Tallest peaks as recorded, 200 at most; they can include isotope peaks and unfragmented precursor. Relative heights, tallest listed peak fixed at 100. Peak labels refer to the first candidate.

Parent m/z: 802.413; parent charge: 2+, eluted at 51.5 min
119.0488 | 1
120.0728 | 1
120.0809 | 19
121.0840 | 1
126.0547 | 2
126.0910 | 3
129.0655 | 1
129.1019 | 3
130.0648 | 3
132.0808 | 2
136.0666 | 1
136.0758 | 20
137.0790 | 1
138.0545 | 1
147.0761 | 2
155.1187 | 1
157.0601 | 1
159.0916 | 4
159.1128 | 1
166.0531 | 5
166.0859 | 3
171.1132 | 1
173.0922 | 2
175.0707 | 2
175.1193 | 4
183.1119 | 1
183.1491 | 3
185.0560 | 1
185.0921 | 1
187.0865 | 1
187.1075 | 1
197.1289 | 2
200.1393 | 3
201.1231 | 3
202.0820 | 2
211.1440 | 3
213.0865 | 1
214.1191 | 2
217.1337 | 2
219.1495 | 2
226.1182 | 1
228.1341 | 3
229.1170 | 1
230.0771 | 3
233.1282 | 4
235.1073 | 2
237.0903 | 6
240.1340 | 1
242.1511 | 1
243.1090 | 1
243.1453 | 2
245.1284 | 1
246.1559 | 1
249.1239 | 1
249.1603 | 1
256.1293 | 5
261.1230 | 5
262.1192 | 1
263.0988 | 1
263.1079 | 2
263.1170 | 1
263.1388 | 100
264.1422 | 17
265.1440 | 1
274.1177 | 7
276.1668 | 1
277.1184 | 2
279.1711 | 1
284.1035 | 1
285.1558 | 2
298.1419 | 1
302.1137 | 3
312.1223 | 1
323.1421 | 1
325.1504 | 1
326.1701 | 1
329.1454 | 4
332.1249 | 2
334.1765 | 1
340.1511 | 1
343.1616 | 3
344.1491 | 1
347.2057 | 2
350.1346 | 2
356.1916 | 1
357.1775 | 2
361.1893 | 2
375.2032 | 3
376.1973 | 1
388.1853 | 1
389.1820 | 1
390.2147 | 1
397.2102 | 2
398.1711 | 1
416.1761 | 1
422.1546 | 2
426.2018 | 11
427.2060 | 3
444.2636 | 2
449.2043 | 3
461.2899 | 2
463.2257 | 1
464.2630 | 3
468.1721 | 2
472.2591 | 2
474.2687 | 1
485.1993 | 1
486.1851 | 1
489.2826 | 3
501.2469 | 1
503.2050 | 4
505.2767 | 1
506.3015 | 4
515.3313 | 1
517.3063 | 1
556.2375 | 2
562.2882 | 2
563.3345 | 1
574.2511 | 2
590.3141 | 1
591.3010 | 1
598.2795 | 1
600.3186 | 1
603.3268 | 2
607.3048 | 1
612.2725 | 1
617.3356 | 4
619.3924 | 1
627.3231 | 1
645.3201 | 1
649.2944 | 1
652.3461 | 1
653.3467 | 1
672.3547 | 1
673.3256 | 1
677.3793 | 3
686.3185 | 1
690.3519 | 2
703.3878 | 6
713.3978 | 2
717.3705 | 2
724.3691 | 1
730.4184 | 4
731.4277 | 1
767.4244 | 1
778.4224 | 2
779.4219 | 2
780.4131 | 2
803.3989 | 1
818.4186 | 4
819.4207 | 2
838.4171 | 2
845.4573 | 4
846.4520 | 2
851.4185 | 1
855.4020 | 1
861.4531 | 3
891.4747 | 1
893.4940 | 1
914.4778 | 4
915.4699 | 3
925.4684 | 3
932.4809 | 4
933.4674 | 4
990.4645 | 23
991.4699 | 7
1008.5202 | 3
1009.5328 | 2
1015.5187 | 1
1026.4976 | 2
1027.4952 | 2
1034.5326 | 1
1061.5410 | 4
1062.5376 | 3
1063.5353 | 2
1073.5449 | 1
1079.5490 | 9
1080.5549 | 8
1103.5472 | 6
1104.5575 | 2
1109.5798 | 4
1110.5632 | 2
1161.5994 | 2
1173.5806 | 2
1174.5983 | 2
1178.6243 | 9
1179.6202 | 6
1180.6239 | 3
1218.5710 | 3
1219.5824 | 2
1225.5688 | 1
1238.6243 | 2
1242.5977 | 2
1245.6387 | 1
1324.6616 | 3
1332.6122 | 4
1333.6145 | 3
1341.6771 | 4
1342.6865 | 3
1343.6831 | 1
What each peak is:
166.0859  y1+
263.1388  y2+
426.2018  y3+
243.1453  b2+
390.2147  b3+
489.2826  b4+
617.3356  b5+
730.4184  b6+
845.4573  b7+
932.4809  b8+
1079.5490  b9+
1178.6243  b10+
1341.6771  b11+
245.1284  y2-H2O+
226.1182  b2-NH3+
472.2591  b4-NH3+
600.3186  b5-NH3+
713.3978  b6-NH3+
914.4778  b8-H2O+
915.4699  b8-NH3+
1061.5410  b9-H2O+
1161.5994  b10-NH3+
1324.6616  b11-NH3+
461.2899  a4+
200.1393  int. VQ-CO
201.1231  int. ID-CO
228.1341  int. VQ
229.1170  int. ID
233.1282  int. YP-CO
235.1073  int. SF
242.1511  int. QI
261.1230  int. YP
262.1192  int. NF
332.1249  int. DSF-H2O
334.1765  int. SFV
350.1346  int. DSF
357.1775  int. QID
361.1893  int. NFV
375.2032  int. FVQ
449.2043  int. DSFV
120.0809  immonium F
136.0758  immonium Y
121.0840  immonium F 13C
137.0790  immonium Y 13C
264.1422  y2+ 13C
265.1440  y2+ 13C2
427.2060  y3+ 13C
731.4277  b6+ 13C
1062.5376  b9-H2O+ 13C
1063.5353  b9-H2O+ 13C2
1080.5549  b9+ 13C
1179.6202  b10+ 13C
1180.6239  b10+ 13C2
1342.6865  b11+ 13C
1343.6831  b11+ 13C2
Candidates, best first:
  KNFVQIDSFVYPF (prob. 99%)
PTMs: none; Monoisotopic mass: 1602.8082 Da; Matched intensity: 50%; Observed mass: 1602.811 Da; Order taken from the database: K1-N2

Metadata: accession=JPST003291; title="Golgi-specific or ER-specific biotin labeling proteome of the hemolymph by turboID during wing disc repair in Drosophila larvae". The specimen is from Drosophila melanogaster. Sample conditions: material: larval hemolymph; genotype: fat body Mgat2-V5-TurboID (Golgi-targeted); treatment: wing disc ablation. The proteins were cleaved with trypsin. MS2 spectra: HCD, acquired on Q Exactive.